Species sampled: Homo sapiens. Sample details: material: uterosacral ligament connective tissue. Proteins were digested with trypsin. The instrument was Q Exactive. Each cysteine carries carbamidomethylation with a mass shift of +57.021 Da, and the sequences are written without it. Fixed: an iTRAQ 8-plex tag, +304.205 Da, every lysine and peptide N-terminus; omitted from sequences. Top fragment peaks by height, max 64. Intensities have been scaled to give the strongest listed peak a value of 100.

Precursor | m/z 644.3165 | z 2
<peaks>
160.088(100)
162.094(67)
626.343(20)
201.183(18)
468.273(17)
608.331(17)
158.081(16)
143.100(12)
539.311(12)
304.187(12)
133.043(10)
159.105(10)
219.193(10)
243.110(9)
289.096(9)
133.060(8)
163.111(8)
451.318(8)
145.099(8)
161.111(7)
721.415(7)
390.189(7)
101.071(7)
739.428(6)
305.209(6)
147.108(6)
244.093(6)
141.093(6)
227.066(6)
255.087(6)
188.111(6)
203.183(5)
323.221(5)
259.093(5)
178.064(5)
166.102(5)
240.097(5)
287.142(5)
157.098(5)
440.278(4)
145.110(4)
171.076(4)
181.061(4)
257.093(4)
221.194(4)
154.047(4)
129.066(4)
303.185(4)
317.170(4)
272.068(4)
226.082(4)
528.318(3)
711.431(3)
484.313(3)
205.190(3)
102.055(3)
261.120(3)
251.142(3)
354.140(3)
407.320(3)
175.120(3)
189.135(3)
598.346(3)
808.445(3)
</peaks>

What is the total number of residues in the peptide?
The peptide has 8 residues.

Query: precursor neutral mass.
1286.618 Da; that is (m/z − 1.00728) times 2.

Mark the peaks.
133.060: y1 | 261.120: y2 | 468.273: b1 | 539.311: b2 | 626.343: b3 | 739.428: b4 | 243.110: y2-H2O | 244.093: y2-NH3 | 608.331: b3-H2O | 721.415: b4-H2O | 440.278: a1 | 598.346: a3 | 711.431: a4 | 101.071: Imm-Q | 133.043: Imm-C(cam) | 305.209: whole tag

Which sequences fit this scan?
YASICQQN (confidence 99%)

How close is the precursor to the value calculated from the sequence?
The calculated value is m/z 644.3189, and the resulting error is -3.7 ppm.

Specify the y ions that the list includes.
y1 and y2.

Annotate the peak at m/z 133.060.
That's y1 at m/z 133.060, in other words the last residue (N), charge 1+.

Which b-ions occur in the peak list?
b1, b2, b3 and b4.